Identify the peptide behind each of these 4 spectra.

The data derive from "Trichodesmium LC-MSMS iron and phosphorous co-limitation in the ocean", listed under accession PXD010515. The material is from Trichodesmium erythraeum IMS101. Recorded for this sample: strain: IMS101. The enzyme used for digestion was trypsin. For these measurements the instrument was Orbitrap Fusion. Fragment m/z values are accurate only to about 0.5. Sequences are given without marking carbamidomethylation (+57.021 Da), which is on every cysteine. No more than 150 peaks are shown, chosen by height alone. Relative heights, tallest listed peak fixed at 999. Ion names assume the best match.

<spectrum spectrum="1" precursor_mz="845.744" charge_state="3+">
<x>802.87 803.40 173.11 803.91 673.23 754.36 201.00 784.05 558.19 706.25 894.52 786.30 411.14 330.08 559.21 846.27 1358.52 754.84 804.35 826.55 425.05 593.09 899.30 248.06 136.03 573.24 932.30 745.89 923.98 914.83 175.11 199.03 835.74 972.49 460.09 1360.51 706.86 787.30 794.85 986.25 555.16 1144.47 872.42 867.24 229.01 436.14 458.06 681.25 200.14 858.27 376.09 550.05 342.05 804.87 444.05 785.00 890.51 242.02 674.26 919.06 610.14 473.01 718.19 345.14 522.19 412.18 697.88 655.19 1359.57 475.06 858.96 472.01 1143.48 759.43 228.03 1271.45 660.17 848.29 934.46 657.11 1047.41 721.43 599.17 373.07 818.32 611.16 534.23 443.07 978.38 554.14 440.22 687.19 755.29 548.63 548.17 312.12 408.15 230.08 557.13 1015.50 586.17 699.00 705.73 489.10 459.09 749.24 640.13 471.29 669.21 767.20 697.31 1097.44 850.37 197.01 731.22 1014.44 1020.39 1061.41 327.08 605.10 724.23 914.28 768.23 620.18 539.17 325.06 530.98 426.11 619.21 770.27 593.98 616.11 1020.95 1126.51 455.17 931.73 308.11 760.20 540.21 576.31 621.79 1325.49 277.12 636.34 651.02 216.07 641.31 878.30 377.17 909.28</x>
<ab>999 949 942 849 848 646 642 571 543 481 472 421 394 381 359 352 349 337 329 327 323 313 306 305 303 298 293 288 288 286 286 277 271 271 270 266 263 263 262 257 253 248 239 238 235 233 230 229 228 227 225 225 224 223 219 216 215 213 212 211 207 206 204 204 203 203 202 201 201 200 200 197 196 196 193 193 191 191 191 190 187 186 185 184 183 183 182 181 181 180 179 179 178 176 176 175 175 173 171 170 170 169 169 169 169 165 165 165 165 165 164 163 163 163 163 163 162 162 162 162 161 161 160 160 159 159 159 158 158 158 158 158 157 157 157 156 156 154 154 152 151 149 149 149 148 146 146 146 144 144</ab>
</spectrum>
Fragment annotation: y2 248.06 | y3 411.14 | y4 558.19 | y5 673.23 | y6 786.30 | y7 899.30 | y8 1014.44 | y9 1143.48 | y10 1271.45 | y10++ 636.34 | y11 1358.52 | y14++ 850.37 | b2 201.00 | b3 330.08 | b19++ 1144.47 | y5-H2O 655.19 | b7-H2O 818.32 | b9-NH3 1047.41 | a2 173.11 | b8-H2O or b16++ 932.30 | imm Y 136.03 | y5 isotope 674.26 | y6 isotope 787.30 | y11 isotope 1359.57
Suggested sequence: TVEYETLNNISQEDLIDFYTK, 99%
Source protein: Peptidase M16-like (Tery_2774, Q110W7)

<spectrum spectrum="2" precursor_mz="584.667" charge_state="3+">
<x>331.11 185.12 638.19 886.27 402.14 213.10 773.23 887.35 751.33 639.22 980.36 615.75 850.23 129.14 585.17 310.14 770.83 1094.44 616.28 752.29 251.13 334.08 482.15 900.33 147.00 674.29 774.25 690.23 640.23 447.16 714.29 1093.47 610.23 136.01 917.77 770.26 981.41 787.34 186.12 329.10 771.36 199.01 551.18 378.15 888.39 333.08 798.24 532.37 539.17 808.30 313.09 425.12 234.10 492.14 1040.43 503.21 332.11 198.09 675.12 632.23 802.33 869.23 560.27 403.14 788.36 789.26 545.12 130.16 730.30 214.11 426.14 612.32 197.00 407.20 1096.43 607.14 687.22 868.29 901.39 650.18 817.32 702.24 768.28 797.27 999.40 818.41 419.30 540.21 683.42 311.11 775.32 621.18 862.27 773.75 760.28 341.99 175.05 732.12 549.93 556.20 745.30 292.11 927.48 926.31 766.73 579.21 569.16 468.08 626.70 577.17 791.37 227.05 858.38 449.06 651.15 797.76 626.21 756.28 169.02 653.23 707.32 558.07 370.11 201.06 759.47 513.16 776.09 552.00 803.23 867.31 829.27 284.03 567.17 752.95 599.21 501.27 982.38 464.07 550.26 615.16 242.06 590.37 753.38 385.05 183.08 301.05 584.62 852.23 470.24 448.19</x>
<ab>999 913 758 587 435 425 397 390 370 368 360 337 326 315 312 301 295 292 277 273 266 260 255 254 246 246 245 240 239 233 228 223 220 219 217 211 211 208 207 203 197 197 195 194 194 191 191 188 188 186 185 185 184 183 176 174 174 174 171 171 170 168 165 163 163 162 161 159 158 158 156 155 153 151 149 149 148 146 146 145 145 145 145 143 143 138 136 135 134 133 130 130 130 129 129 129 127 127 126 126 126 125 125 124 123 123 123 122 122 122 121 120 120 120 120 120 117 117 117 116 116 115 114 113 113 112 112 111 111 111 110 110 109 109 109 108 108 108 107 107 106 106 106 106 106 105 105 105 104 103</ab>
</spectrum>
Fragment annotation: y1 147.00 | y2 234.10 | y3 331.11 | y4 402.14 | y5 501.27 | y6 632.23 | y7 760.28 | y8 817.32 | y9 980.36 | y10 1093.47 | y11++ 615.75 | b2 213.10 | a2 185.12 | imm Y 136.01 | y4 isotope 403.14 | y9 isotope 981.41
Suggested sequence: VILPVHLYGQMVAPSK, 99%
Source protein: DegT/DnrJ/EryC1/StrS aminotransferase (Tery_2694, Q111E1)

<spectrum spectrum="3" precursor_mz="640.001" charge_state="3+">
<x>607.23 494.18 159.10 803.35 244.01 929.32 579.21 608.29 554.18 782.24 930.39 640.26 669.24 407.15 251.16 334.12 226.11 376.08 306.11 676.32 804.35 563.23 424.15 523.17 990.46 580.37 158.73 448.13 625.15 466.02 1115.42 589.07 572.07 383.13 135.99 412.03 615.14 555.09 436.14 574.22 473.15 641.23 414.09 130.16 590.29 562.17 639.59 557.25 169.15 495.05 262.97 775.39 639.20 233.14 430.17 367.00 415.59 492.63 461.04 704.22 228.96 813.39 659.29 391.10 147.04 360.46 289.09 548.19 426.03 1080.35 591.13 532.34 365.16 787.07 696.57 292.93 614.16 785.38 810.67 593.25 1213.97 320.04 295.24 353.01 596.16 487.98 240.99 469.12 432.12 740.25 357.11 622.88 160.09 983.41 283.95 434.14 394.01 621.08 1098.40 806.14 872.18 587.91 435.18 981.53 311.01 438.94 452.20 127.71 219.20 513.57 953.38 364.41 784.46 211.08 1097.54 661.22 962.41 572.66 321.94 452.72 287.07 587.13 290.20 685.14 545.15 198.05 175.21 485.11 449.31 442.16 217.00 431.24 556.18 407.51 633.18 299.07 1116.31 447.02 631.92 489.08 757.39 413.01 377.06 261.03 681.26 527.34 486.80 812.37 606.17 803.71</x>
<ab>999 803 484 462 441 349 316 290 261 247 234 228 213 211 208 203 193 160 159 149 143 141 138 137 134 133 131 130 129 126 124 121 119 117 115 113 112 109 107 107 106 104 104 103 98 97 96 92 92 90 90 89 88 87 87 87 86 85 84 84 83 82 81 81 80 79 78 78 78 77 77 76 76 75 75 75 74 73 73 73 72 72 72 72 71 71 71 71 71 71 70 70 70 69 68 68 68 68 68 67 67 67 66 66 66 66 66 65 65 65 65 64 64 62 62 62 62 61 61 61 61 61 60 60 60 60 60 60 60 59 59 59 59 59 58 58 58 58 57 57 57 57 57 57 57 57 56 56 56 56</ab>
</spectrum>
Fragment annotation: y1 147.04 | y2 244.01 | y3 407.15 | y4 554.18 | y5 669.24 | y6 782.24 | y7 929.32 | y8 1115.42 | b2 251.16 | b3 365.16 | b4 494.18 | b5 607.23 | b6 704.22 | b7 803.35 | y2-H2O 226.11 | b2-H2O 233.14 | b7-H2O 785.38 | a5 579.21 | a6 676.32 | imm Y 135.99 | imm W 159.10 | b4 isotope 495.05 | y4 isotope 555.09 | b5 isotope 608.29 | y7 isotope 930.39 | y8 isotope 1116.31
Suggested sequence: HLNELPVWFLDFYPK, 99%
Source protein: Uncharacterized protein (Tery_3829, Q10Y02)

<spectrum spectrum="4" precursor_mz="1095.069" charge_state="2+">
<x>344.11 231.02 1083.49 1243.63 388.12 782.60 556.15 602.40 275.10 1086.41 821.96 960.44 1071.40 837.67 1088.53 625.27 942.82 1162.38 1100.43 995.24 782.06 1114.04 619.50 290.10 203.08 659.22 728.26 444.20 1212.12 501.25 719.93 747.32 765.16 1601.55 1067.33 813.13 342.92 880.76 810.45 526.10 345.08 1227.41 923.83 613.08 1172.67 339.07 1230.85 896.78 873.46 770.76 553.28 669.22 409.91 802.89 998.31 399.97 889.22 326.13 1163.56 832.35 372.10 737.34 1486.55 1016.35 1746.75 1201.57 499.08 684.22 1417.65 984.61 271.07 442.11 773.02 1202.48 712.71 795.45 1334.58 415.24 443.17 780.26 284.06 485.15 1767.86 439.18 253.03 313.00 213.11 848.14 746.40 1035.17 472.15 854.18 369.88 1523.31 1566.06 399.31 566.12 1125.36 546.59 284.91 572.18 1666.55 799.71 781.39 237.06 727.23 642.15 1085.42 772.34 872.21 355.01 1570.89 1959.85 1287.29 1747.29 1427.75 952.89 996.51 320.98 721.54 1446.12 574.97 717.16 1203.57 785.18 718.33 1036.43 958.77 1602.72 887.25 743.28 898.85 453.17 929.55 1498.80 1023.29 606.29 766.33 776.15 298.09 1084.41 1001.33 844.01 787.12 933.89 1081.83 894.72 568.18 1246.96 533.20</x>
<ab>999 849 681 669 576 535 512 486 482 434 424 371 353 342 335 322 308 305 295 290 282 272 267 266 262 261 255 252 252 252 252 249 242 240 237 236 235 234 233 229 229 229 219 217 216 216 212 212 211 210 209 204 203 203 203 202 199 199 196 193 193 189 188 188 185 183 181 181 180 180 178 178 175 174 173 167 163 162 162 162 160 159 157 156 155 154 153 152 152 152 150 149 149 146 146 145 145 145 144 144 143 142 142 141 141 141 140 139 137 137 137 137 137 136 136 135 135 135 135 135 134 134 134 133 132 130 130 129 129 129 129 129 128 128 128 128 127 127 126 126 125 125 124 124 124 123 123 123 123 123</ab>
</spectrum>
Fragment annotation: y2 275.10 | y3 388.12 | y4 501.25 | y5 602.40 | y8 960.44 | y9 1088.53 | y10 1201.57 | y15 1746.75 | b2 231.02 | b3 344.11 | b4 443.17 | b5 572.18 | b6 659.22 | b2-H2O 213.11 | b3-H2O 326.13 | b10-H2O 1083.49 | a2 203.08 | a4 415.24 | y7 or a8 832.35 | prec-H2O++ 1086.41 | y10 isotope 1202.48
Suggested sequence: TELVESNSQLQQTETLLQK, 99%
Source protein: Chromosome segregation ATPase-like protein (Tery_1497, Q115P0)